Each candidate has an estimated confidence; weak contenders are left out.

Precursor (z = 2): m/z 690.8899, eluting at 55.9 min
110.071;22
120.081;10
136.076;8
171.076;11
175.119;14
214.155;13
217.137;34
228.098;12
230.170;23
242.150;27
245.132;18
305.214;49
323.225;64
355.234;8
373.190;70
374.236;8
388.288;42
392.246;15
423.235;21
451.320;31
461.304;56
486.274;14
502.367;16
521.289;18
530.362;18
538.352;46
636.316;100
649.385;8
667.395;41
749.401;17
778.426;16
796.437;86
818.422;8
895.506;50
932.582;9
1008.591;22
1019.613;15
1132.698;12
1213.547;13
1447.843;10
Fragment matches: int(LQ-CO) = 214.155, a2 = 217.137, int(LQ) = 242.150, b2 = 245.132, whole tag = 305.214, int(LQL) = 355.234, b3 = 373.190, y1 = 451.320, b4 = 486.274, y2 = 538.352, y3-H2O = 649.385, y3 = 667.395, y4-H2O = 778.426, y4 = 796.437, y5 = 895.506, y6 = 1008.591
Best candidate: MLQLVEESK[TMTpro]
Conf.: 0.99
Other candidates: none
Mods: a TMTpro tag on K9
Elemental formula: C54[13C]7H106N12[15N]2O19S
Precursor mass error: -0.2 ppm
Intensity explained: 50%
From protein: Synaptosomal-associated protein 25 (Snap25, P60881)
Residues: 32-40
Order not shown by the fragments: M1-L2

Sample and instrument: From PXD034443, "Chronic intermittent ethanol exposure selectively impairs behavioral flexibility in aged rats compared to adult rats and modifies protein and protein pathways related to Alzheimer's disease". The sample under study is from Rattus norvegicus. Sample conditions: material: hippocampus; time: young adult (8 weeks old at start); tmt mix: ethanol gavage and water gavage rats; fraction: 20. Digestion enzyme: trypsin. Note that the instrument was Q Exactive HF.